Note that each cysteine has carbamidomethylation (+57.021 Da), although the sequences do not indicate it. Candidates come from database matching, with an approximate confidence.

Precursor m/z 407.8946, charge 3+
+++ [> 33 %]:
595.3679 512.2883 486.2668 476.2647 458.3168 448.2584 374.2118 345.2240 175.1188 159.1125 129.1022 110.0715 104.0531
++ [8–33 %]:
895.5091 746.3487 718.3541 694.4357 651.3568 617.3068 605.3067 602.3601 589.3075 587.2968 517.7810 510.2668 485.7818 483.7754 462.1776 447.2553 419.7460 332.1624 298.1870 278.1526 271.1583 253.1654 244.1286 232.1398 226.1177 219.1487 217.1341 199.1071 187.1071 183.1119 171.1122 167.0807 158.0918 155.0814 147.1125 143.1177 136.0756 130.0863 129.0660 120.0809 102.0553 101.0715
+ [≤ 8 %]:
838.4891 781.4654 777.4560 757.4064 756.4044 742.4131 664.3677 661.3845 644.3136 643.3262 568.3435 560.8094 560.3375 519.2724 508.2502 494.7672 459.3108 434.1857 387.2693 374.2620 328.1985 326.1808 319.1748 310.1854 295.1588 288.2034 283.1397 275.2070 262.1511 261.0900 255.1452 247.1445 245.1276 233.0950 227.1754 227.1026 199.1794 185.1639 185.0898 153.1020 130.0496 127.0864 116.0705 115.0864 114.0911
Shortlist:
1) TPGAGGSVHLLGR - secure
Cleavages seen: 11 of 12; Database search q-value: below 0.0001; Protein's organism: Mus musculus
Matched peaks: 110.0715 [Imm-H], 158.0918 [y1-17], 171.1122 [a2], 175.1188 [y1], 199.1071 [b2], 226.1177 [int(PGA)], 232.1398 [y2], 244.1286 [int(GSV)], 283.1397 [int(PGAG)], 298.1870 [y5^2], 328.1985 [y3-17], 345.2240 [y3], 374.2118 [y12^3], 419.7460 [y8^2], 448.2584 [y9^2], 483.7754 [y10^2], 512.2883 [y11^2], 560.8094 [y12^2], 595.3679 [y5], 694.4357 [y6], 781.4654 [y7], 838.4891 [y8], 895.5091 [y9]
Likely interfering peptide: LRSEMEMGLR/3 at m/z 407.87, with 288.2034 [y2], 476.2647 [y4], 486.2668 [b4], 605.3067 [y5], 617.3068 [b5], 746.3487 [b6]

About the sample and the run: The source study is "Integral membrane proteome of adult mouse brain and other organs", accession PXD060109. Species: Mus musculus. Experimental condition: genotype: wild type; material: forebrain; extract: integral membrane fraction (carbonate-extracted); time: adult. Proteolysis was carried out with trypsin.